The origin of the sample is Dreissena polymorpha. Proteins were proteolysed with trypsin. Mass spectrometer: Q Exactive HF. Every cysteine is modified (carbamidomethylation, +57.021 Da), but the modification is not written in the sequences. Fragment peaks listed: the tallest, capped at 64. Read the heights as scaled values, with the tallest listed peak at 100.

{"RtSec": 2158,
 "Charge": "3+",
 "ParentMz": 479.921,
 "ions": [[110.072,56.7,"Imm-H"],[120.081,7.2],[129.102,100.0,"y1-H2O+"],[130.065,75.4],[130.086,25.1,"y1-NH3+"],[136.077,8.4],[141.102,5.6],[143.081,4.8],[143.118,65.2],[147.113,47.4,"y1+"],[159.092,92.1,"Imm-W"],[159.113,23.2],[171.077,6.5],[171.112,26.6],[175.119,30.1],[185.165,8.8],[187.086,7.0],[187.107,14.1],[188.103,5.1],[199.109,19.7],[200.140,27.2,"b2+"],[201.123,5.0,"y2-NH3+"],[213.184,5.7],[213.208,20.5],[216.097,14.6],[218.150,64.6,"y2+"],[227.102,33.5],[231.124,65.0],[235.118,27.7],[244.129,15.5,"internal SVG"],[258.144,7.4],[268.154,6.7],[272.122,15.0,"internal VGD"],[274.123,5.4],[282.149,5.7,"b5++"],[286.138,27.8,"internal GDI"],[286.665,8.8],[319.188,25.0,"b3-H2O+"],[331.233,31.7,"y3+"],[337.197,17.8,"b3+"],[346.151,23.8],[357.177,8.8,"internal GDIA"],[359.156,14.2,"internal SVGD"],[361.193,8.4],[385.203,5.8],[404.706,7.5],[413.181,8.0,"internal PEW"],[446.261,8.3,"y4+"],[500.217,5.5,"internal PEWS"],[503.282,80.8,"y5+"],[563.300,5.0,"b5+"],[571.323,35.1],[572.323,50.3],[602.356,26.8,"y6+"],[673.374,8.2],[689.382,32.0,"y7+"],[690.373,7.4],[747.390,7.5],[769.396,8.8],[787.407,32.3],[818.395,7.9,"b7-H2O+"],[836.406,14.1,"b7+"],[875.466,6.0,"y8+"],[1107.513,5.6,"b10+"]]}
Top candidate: AKHPEWSVGDIAK
How sure: 99%
PTMs: none
Formula: C65H100N18O19
Theoretical neutral mass: 1436.7412 Da
Intensity explained: 53%
Backbone bonds with an ion: 10 of 12
From protein: HMG box domain-containing protein (DPMN_112028, A0A9D4QPJ6)
Taxon: Dreissena polymorpha
Precursor neutral mass: 1436.741 Da
Residues the ladder does not order: A1-K2, P4-E5